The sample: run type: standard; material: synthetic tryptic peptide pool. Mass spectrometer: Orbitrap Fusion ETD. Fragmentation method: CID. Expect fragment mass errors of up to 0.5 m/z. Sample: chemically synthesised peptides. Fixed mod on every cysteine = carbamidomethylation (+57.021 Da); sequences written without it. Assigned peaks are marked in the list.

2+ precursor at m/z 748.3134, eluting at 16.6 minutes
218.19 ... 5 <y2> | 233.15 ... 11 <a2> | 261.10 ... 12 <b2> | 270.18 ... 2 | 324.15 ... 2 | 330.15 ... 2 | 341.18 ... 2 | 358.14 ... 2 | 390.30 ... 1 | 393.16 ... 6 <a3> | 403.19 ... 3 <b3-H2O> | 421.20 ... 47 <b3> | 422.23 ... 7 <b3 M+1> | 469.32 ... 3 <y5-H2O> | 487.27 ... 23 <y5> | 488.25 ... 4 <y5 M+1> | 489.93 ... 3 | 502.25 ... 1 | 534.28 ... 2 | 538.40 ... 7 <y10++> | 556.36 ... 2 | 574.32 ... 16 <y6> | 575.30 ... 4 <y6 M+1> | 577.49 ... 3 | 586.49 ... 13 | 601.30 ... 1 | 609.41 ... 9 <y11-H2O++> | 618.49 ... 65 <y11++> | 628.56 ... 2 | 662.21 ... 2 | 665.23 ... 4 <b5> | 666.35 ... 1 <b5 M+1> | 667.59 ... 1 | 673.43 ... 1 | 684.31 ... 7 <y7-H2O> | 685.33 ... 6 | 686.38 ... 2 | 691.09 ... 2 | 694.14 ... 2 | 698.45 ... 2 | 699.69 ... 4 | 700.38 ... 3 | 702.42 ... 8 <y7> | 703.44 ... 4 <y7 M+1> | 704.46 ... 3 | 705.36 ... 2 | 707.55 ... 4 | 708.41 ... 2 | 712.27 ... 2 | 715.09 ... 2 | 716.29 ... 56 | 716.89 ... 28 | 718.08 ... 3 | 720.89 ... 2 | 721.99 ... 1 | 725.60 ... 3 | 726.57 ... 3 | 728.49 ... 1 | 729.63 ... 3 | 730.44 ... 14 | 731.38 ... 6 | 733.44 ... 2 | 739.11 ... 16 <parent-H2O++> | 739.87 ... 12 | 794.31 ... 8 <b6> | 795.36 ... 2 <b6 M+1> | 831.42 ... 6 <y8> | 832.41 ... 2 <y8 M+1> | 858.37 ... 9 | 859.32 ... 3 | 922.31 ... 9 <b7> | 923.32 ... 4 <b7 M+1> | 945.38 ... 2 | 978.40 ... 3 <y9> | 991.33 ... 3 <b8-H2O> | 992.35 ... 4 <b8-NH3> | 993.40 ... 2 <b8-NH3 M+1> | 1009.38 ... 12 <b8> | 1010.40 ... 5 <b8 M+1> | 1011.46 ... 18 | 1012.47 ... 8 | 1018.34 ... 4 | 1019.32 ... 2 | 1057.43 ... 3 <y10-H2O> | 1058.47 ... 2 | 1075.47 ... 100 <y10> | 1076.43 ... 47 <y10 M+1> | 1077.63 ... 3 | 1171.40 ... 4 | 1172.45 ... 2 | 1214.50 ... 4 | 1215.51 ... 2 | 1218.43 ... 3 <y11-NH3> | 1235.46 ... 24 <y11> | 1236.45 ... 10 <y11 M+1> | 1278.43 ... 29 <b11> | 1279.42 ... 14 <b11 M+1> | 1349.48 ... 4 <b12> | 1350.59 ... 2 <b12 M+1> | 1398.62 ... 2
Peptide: PYCPM(ox)EQSPGDAK (confident)
Modifications: oxidation on M5
Elemental formula: C62H94N16O23S2
Explained intensity: 67%
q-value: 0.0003
Order not fixed by the main ion series: P1-Y2, P9-D11